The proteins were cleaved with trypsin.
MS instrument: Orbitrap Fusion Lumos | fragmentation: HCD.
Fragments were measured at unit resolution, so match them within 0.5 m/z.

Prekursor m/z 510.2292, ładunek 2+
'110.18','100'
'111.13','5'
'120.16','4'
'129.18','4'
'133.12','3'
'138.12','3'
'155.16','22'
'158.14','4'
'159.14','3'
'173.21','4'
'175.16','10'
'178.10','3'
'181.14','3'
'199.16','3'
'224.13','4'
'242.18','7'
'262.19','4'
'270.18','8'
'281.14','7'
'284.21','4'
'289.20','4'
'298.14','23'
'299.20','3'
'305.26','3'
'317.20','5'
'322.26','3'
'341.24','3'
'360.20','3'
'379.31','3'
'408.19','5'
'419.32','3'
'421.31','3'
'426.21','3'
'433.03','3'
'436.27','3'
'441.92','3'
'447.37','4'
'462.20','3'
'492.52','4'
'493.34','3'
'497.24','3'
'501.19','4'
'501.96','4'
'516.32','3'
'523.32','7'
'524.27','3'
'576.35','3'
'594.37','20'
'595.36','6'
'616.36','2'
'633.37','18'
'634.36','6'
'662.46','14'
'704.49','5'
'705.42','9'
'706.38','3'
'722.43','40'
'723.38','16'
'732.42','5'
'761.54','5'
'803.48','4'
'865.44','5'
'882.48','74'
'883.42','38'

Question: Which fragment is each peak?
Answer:
y1: 175.16
y2: 322.26
y3: 436.27
y4: 523.32
y5: 594.37
y6: 722.43
y7: 882.48
b2: 298.14
b3: 426.21
b4: 497.24
y1-NH3: 158.14
y2-NH3: 305.26
y3-NH3: 419.32
y5-H2O: 576.35
y6-H2O: 704.49
y6-NH3: 705.42
y7-NH3: 865.44
b3-H2O: 408.19
a2: 270.18
imm. F: 120.16
y4 iso1: 524.27
y5 iso1: 595.36
y6-NH3 iso1: 706.38
y6 iso1: 723.38
y7 iso1: 883.42

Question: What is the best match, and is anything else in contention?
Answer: HC[+57.0215]QASNFR
Assignment confidence: confident

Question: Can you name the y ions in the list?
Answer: y1, y2, y3, y4, y5, y6 and y7.

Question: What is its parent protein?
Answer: RanBP2-type domain-containing protein (Tb10.70.1110, Q38B21), residues 442 to 449.